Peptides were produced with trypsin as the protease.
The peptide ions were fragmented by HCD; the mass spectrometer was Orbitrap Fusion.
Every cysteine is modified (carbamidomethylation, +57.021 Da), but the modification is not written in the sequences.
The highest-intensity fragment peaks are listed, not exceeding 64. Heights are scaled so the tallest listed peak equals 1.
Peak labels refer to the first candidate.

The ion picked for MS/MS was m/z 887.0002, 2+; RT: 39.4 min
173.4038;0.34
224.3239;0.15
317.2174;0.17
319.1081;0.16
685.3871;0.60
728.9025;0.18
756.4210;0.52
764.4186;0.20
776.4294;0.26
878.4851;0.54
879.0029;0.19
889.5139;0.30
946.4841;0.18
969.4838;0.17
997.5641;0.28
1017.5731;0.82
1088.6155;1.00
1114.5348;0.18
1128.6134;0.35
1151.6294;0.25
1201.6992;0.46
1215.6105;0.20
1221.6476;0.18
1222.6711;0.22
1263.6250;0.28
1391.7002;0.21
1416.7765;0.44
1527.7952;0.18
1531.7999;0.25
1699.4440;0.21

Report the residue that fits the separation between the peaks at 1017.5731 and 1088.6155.
That is a gap of 71.0424, so it matches alanine (A) (residue mass 71.0371).

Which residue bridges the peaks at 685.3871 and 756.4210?
The distance between the peaks is 71.0339, which fits the residue mass of alanine (A), 71.0371.

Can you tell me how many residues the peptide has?
It contains 17 residues.

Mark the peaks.
317.2174 y3, 685.3871 b6, 728.9025 b14++, 756.4210 b7, 764.4186 b15++, 776.4294 y7, 878.4851 parent-NH3++, 889.5139 y8, 997.5641 b10, 1017.5731 y10, 1088.6155 y11, 1128.6134 b11, 1201.6992 y12, 1416.7765 y14, 1527.7952 b15, 1531.7999 y15

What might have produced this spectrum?
1. KLDSQLAGALMSIQAVK (99%)